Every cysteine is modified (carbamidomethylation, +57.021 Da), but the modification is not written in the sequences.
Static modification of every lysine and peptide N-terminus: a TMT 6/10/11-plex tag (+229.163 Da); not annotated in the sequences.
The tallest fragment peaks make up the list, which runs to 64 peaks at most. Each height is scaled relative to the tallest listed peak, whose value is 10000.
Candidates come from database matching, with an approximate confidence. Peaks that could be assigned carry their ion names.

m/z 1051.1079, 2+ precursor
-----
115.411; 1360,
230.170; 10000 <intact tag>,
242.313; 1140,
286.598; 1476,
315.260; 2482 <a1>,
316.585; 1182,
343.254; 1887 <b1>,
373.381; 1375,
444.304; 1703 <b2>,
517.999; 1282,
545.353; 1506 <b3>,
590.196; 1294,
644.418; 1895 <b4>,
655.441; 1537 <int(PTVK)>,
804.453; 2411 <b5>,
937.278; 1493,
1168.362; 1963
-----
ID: LTTVCPTVKPQTQGL (90%)
Molecular formula: C87[13C]8H163N21[15N]2O27S | Precursor error: -0.3 ppm | Explained intensity: 65% | Backbone bonds with an ion: 5 of 14 | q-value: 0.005 | Source protein: Tyrosine-protein kinase Yes (YES1, P07947) | Residues: 251-265 | Taxon: Homo sapiens | Observed mass: 2100.201 Da | Cleavage: one end was not made by the enzyme

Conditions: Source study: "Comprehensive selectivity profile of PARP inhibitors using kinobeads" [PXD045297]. The specimen is from Homo sapiens. Conditions of this sample: material: lysate mix of HEK293, K-562, HepG2 cells and placenta; method: kinobeads pull-down, TMT labelled. Protein digestion was performed with trypsin.